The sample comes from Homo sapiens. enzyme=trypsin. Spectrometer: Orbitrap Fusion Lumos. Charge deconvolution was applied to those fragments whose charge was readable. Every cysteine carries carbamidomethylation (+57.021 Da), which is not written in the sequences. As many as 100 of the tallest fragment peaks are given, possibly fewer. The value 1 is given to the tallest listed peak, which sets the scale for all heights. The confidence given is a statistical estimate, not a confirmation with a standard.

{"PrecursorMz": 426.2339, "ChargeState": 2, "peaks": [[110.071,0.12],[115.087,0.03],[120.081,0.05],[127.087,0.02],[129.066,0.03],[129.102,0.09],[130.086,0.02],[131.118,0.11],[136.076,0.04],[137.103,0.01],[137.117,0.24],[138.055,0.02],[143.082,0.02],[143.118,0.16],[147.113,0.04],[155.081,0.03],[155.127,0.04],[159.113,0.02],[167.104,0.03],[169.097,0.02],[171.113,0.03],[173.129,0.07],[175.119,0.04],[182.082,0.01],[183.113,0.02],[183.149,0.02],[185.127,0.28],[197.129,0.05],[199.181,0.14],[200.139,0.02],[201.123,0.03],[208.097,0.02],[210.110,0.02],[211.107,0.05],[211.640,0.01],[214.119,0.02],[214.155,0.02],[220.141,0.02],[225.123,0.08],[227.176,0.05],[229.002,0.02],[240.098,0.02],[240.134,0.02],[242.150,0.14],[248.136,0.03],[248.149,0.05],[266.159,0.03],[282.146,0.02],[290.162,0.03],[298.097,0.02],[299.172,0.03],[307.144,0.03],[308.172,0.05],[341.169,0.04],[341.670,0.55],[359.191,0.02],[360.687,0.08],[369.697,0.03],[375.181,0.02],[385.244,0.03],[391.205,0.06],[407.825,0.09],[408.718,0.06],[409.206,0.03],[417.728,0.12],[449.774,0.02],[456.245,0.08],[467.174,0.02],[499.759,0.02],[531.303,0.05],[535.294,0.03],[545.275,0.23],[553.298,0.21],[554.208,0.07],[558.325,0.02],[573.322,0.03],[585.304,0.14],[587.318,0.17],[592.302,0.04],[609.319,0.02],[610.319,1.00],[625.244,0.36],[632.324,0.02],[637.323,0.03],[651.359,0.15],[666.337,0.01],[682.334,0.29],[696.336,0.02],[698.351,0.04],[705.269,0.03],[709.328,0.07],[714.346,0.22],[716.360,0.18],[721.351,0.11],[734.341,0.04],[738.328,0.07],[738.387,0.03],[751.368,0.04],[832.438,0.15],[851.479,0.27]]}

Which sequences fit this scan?
#1 LQGPPSSR[+10.0083] [99%]

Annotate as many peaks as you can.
{"y1": 185.127, "a2": 214.155, "b2-NH3": 225.123, "b2": 242.150, "b3-NH3": 282.146, "b3": 299.172, "y3": 359.191, "y7-H2O 2+": 360.687, "y7 2+": 369.697, "y4": 456.245, "y5": 553.298, "y6": 610.319, "y7-NH3": 721.351}